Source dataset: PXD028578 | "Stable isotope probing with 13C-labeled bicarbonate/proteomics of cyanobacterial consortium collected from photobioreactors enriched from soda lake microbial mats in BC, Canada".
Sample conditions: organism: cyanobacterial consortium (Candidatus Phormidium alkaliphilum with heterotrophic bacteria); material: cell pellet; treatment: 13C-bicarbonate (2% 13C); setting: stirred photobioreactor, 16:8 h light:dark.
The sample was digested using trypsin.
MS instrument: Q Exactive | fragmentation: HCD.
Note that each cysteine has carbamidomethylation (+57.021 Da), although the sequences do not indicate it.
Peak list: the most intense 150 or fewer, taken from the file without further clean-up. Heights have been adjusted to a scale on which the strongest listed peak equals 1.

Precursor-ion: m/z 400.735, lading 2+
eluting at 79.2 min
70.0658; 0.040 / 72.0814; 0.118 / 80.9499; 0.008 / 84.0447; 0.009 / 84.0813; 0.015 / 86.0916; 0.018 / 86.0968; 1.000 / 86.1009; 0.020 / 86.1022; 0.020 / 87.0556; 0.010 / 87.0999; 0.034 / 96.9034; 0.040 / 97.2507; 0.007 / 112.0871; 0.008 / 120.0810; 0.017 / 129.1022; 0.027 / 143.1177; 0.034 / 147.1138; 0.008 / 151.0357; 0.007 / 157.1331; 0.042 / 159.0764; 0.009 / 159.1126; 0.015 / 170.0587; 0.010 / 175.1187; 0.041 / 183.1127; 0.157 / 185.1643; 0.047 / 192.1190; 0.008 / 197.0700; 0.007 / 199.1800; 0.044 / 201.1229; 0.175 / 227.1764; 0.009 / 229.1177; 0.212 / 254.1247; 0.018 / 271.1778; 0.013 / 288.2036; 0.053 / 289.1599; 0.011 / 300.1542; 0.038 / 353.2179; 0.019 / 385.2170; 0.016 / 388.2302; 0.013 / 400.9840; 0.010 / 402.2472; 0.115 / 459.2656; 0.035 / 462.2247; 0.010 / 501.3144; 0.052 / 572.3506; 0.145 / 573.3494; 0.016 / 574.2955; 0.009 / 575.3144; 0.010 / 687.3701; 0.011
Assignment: LDALNVR
Assignment confidence: 0.55
Lower-ranked matches: LDAAAIAR, 0.40
The fragments do not clearly separate these candidates.
Annotated peaks for the first candidate:
mz,ion
72.0814,imm(V)
86.0968,imm(L/I)
87.0556,imm(N)
112.0871,imm(R-NH3)
175.1187,y1
201.1229,a2
229.1177,b2
300.1542,b3
388.2302,y3
501.3144,y4
572.3506,y5
573.3494,y5 isotope
687.3701,y6